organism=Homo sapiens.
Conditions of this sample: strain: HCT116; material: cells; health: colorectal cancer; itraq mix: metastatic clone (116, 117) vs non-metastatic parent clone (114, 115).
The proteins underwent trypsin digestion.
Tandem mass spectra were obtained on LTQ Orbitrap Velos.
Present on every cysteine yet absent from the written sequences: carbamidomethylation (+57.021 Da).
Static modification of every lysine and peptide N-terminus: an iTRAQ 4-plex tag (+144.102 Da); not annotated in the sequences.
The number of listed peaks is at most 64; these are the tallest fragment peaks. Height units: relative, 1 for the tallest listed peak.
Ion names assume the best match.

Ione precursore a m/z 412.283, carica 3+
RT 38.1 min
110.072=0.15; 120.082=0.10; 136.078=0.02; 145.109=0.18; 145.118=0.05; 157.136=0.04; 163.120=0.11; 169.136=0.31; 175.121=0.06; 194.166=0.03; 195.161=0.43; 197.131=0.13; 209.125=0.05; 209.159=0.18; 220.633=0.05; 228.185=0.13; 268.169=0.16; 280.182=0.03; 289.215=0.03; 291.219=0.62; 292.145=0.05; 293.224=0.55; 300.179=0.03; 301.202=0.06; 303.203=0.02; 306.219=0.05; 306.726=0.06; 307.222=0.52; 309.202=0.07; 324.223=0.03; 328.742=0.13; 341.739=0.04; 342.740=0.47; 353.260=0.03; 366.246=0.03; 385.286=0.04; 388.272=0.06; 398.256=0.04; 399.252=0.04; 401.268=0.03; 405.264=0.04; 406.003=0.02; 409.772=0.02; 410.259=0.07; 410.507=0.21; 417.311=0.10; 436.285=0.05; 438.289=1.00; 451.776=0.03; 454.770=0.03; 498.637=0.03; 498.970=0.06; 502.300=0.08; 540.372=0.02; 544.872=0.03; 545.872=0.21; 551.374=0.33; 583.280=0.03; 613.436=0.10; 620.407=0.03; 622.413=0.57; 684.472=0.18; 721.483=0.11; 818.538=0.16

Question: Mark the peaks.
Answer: y2 at 438.289 | y1 at 291.219 | y4 at 622.413 | b3++ at 307.222 | b4++ at 342.740 | y3 at 551.374 | internal PV-CO at 169.136 | b1++ at 209.159 | intact tag at 145.109 | b4 at 684.472 | internal PVA at 268.169 | y6 at 818.538 | internal PV at 197.131 | y5 at 721.483 | b1 at 417.311 | immonium F at 120.082 | b3 at 613.436 | y6++ at 409.772

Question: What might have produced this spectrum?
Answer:
1) KPVAIFK	secure

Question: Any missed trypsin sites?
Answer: Missed cleavages: none.